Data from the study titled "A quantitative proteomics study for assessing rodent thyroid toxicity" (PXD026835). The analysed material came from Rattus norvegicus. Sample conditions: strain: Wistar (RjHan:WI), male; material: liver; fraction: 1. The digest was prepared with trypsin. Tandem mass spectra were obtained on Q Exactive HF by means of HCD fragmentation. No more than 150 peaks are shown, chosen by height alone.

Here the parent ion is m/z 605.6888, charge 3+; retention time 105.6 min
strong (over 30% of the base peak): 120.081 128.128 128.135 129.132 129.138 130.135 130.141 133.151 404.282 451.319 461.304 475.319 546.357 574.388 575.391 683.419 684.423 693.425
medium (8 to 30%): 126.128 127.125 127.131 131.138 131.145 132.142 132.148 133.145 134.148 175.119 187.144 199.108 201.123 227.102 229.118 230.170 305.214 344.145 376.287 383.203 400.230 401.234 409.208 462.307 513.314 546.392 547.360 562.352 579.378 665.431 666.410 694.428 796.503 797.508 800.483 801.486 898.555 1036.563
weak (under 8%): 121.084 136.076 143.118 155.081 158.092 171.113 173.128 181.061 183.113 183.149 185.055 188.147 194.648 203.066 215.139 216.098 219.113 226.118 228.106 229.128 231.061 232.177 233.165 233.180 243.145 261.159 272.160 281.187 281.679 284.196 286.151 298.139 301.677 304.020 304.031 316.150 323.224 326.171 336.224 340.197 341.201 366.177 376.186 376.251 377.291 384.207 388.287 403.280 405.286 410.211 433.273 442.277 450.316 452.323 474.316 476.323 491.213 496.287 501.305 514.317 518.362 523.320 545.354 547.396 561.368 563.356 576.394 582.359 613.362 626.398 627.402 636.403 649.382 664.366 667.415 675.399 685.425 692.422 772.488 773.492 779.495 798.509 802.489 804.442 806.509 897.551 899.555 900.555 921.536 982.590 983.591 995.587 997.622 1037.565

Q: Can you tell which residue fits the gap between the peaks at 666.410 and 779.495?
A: The gap comes to 113.085. The residue that fits is leucine or isoleucine (L/I), residue mass 113.084.

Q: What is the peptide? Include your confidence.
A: (tmtpro)-VAAFLDDLSQK(tmtpro) (0.99)

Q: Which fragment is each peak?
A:
* 120.08 = F immonium
* 121.08 = F immonium isotope
* 126.13 = reporter ion
* 127.13 = reporter ion
* 127.13 = reporter ion
* 128.13 = reporter ion
* 128.14 = reporter ion
* 129.13 = reporter ion
* 129.14 = reporter ion
* 130.14 = reporter ion
* 130.14 = reporter ion
* 131.14 = reporter ion
* 131.15 = reporter ion
* 132.14 = reporter ion
* 132.15 = reporter ion
* 133.15 = reporter ion
* 133.15 = reporter ion
* 134.15 = reporter ion
* 173.13 = internal LS-CO
* 183.11 = internal LS-H2O
* 201.12 = internal LS
* 203.07 = internal DD-CO
* 216.10 = internal SQ
* 219.11 = internal AF
* 229.12 = internal LD
* 231.06 = internal DD
* 233.17 = internal FL-CO
* 261.16 = internal FL
* 281.68 = y2-NH3++
* 298.14 = internal DLS-H2O
* 305.21 = tag ion
* 316.15 = internal DLS
* 344.15 = internal LDD
* 376.19 = internal FLD
* 376.29 = a1
* 377.29 = a1 isotope
* 404.28 = b1
* 405.29 = b1 isotope
* 451.32 = y1
* 452.32 = y1 isotope
* 475.32 = b2
* 476.32 = b2 isotope
* 491.21 = internal FLDD
* 518.36 = a3
* 546.36 = b3
* 547.36 = b3 isotope
* 561.37 = y2-H2O
* 562.35 = y2-NH3
* 563.36 = y2-NH3 isotope
* 579.38 = y2
* 649.38 = y3-NH3
* 665.43 = a4
* 666.41 = y3
* 667.42 = y3 isotope
* 693.43 = b4
* 694.43 = b4 isotope
* 779.50 = y4
* 806.51 = b5
* 921.54 = b6
* 1036.56 = b7
* 1037.57 = b7 isotope

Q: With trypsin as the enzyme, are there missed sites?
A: Missed sites: 0.

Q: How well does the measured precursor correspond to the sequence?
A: The calculated m/z equals 605.6884; accordingly, the error equals +0.6 ppm.

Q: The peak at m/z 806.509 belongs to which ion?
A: m/z 806.509 is labelled b5, which refers to the first 5 residues (VAAFL), charge 1+.

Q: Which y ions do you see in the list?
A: y1, y2, y3 and y4.